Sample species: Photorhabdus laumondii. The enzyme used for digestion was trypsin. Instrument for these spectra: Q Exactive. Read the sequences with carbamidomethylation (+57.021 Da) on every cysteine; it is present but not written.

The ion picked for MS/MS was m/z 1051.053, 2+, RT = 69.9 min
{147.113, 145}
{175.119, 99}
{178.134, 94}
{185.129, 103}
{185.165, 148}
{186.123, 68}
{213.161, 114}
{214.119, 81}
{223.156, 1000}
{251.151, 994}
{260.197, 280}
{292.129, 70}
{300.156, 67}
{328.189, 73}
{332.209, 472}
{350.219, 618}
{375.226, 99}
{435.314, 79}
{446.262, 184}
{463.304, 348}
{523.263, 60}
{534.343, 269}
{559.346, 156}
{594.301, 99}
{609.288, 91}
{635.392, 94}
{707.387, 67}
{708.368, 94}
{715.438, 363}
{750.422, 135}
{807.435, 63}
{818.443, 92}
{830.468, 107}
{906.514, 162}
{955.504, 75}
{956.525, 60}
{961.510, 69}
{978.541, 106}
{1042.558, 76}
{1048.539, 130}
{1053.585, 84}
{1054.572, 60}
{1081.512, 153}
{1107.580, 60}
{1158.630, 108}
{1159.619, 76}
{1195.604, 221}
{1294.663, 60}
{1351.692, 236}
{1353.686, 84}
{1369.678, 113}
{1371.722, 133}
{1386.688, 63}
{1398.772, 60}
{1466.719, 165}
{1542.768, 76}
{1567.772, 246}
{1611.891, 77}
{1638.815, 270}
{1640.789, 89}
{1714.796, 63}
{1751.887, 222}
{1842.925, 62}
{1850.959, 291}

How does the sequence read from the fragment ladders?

The precursor is at m/z 1051.053, its charge is 2+, and its neutral mass is 2100.091 Da.

y series (read from the C-terminus; start 19.018, water plus a proton):
y1 147.113: +128.095 = K
y2 260.197: +113.084 = L/I
y3 375.226: +115.029 = D
y4 446.262: +71.036 = A
y5 559.346: +113.084 = L/I
y ion 715.438: +156.092 = a gap that could be R, or G + V
y ion 830.468: +115.030 = D
y ion 961.510: +131.042 = M
y ion 1048.539: +87.029 = S
y ion 1195.604: +147.065 = F
y ion 1294.663: +99.059 = V
y ion 1351.692: +57.029 = G
y ion 1466.719: +115.027 = D
y ion 1567.772: +101.053 = T
y ion 1638.815: +71.043 = A
y ion 1751.887: +113.072 = L/I
y ion 1850.959: +99.072 = V
Last y ion to whole peptide (MH+): 250.14 = a gap that could be H + L/I

For the b series, read from the N-terminus and start from a proton (1.007):
b2 251.151: +250.144 = a gap that could be H + L/I
b3 350.219: +99.068 = V
b4 463.304: +113.085 = L/I
b5 534.343: +71.039 = A
b6 635.392: +101.049 = T
b7 750.422: +115.030 = D
b8 807.435: +57.013 = G
b9 906.514: +99.079 = V
b10 1053.585: +147.071 = F
b ion 1386.688: +333.103 = a gap that could be M(+15.99) + W
b ion 1542.768: +156.080 = a gap that could be G + V

That gives [250.144 Da]VLATDGVFSMD[156.080 Da]LADLK; these steps do not settle the rest. Mass does not tell L from I, so L stands for either.

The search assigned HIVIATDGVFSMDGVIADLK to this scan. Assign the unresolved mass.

250.144 = HI (calculated 250.143)
156.080 = GV (calculated 156.090)
Whole peptide: calculated 2100.093 Da, measured 2100.091.

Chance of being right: 99%
Fragment assignments:
147.11 y1
185.13 IA internal
185.17 IV-CO internal
213.16 IV internal
223.16 a2
251.15 b2
260.20 y2
300.16 IAD internal
332.21 b3-H2O
350.22 b3
375.23 y3
435.31 a4
446.26 y4
463.30 b4
534.34 b5
559.35 y5
635.39 b6
715.44 y7
750.42 b7
807.44 b8
830.47 y8
906.51 b9
961.51 y9
1042.56 p-NH3 2+
1048.54 y10
1053.59 b10
1054.57 b10 13C
1195.60 y11
1294.66 y12
1351.69 y13
1386.69 b13
1466.72 y14
1542.77 b15
1567.77 y15
1638.82 y16
1751.89 y17
1850.96 y18